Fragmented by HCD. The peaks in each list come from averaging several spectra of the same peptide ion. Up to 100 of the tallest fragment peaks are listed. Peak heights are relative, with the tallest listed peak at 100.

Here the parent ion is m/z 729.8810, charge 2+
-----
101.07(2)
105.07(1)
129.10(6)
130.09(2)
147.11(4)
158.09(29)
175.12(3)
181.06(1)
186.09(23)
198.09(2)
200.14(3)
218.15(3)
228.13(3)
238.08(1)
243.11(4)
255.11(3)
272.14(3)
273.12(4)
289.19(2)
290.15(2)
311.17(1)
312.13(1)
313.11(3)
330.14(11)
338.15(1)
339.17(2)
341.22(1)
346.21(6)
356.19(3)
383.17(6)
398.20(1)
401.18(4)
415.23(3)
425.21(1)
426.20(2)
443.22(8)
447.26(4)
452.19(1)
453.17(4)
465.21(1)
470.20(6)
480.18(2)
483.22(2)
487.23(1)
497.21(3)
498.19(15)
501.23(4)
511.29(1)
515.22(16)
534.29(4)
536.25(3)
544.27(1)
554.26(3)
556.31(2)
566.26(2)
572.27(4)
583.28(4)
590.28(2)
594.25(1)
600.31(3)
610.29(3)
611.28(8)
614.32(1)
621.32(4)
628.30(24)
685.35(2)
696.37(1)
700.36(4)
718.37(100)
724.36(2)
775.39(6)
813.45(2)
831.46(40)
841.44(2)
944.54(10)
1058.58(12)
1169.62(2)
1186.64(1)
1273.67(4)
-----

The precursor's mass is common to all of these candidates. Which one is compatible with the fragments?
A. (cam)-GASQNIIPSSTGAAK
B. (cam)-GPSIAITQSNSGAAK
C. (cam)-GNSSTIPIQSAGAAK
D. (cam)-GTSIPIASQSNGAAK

Choice A, (cam)-GASQNIIPSSTGAAK. For the b and y ions, the match counts are 18 for A, 4 for B, 4 for C and 4 for D.

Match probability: 99%
Peaks accounted for: imm(Q) at 101.07 | y1-H2O at 129.10 | y1-NH3 at 130.09 | y1 at 147.11 | a2 at 158.09 | b2 at 186.09 | y2-H2O at 200.14 | y2 at 218.15 | internal NI at 228.13 | internal QN at 243.11 | b3-H2O at 255.11 | b3 at 273.12 | y3 at 289.19 | internal SQN-H2O at 312.13 | internal SQN at 330.14 | internal NII at 341.22 | y4 at 346.21 | internal QNI at 356.19 | b4-H2O at 383.17 | b4 at 401.18 | internal SQNI at 443.22 | y5 at 447.26 | a5 at 487.23 | b5-H2O at 497.21 | b5-NH3 at 498.19 | internal PSSTGA at 501.23 | b5 at 515.22 | y6 at 534.29 | a6 at 600.31 | b6-H2O at 610.29 | b6-NH3 at 611.28 | y7 at 621.32 | b6 at 628.30 | y8-H2O at 700.36 | y8 at 718.37 | b7-NH3 at 724.36 | y9-H2O at 813.45 | y9 at 831.46 | y10 at 944.54 | y11 at 1058.58 | y12-NH3 at 1169.62 | y12 at 1186.64 | y13 at 1273.67